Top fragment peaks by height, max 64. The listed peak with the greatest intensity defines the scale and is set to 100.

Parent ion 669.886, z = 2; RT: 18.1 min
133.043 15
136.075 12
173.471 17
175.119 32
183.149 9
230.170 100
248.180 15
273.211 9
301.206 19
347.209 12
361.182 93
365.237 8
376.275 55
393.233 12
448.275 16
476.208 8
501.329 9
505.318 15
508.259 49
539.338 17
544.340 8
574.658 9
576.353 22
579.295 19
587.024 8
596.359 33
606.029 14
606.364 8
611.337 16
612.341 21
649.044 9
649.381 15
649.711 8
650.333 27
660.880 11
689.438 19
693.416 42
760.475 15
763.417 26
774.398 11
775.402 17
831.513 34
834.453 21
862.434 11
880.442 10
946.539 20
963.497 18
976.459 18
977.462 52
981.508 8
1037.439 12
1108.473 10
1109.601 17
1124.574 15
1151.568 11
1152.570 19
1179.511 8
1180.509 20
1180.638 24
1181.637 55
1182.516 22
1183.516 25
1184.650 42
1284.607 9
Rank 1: (tmt)-YDAALAEK(tmt), very strong, 99%
Modified residues: a TMT 6/10/11-plex tag on the N-terminus and a TMT 6/10/11-plex tag on K8 | Elemental formula: C55[13C]8H101N11[15N]2O18 | Bond coverage: 7 of 7 | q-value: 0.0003 | From protein: Phosphoribosylglycinamide formyltransferase (CTHT_0069060, G0SH82) | Observed mass: 1337.757 Da
Assignments: imm. Y = 136.075, intact tag = 230.170, a1+ = 365.237, y1+ = 376.275, b1+ = 393.233, y2+ = 505.318, b2+ = 508.259, y3+ = 576.353, b3+ = 579.295, b4+ = 650.333, prec-H2O++ = 660.880, y4+ = 689.438, y5+ = 760.475, b5+ = 763.417, y6+ = 831.513, b6+ = 834.453, y7+ = 946.539, b7+ = 963.497

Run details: Sample species: Thermochaetoides thermophila. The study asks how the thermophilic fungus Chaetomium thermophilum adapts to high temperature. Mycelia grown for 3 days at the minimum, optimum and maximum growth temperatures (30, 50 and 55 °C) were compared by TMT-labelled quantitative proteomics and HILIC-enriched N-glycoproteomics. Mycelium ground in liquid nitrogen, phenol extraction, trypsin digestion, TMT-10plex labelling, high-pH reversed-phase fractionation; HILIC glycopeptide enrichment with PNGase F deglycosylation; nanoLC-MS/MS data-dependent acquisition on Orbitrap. Digestion of the proteins employed trypsin. Acquisition: HCD on Q Exactive Plus.